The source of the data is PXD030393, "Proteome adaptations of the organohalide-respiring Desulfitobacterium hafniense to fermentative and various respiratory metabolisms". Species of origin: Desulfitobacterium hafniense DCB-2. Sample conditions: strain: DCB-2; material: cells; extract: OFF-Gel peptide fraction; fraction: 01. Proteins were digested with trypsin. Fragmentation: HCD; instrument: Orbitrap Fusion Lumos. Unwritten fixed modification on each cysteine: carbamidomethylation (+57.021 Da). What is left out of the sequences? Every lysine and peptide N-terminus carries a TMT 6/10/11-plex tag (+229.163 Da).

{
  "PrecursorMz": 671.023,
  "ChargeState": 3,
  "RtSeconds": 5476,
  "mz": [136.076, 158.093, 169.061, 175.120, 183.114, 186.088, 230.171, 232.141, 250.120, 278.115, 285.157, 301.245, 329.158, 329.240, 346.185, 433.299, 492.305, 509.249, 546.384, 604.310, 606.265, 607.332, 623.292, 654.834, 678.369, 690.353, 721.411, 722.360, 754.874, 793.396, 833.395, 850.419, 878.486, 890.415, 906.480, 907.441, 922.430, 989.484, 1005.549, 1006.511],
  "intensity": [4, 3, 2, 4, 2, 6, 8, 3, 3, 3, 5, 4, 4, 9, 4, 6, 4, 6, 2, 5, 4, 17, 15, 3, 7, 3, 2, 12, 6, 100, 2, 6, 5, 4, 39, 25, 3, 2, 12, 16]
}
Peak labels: y1+ +R (175.120), y2+ +G (232.141), y3+ +N (346.185), y4+ +Y (509.249), y5+ +N (623.292), y6+ +V (722.360), y7+ +Q (850.419), y8+ +G (907.441), y9+ +V (1006.511), b1+ +V (329.240), b2+ +Y (492.305), b3+ +D (607.332), b4+ +A (678.369), b5+ +D (793.396), b6+ +L (906.480), b7+ +V (1005.549), y1-NH3+ (158.093), y3-NH3+ (329.158), y5-NH3+ (606.265), y7-NH3+ (833.395), y8-NH3+ (890.415), y9-NH3+ (989.484), a1+ (301.245), a6+ (878.486), internal-GQ (186.088), internal-NY-CO (250.120), internal-NY (278.115), internal-VGQ (285.157), imm. Y (136.076), intact tag (230.171)
First choice: VYDADLVVGQVNYNGR
Estimated confidence: 0.99
Modified residues: only the fixed ones | Monoisotopic mass: 2010.0373 Da | Explained intensity: 91% | Bond coverage: 15 of 15 | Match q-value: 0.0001 | Protein: Uncharacterized protein (Dhaf_0992, B8FYG5) | Organism: Desulfitobacterium hafniense | Precursor neutral mass: 2010.047 Da